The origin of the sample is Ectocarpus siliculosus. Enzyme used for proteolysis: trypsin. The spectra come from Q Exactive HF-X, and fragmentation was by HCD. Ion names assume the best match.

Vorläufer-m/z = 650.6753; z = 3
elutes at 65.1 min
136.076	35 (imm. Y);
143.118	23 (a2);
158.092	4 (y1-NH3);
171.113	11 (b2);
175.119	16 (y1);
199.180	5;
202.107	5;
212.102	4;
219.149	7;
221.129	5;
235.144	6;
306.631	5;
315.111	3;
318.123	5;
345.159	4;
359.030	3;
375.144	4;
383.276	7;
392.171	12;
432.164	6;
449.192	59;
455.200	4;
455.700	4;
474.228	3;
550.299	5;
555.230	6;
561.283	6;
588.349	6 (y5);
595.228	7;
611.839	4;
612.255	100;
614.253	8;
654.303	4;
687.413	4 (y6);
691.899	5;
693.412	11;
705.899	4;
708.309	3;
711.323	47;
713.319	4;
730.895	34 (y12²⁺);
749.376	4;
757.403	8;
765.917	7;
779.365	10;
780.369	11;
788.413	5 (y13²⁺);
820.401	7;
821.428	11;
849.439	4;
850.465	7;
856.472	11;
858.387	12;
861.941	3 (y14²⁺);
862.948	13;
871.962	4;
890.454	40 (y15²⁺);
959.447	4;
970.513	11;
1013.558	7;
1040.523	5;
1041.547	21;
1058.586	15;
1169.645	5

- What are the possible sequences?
  AVGFDPEREVYVSNIVR (confident)

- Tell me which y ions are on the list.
  y1, y5, y6, y12, y13, y14 and y15.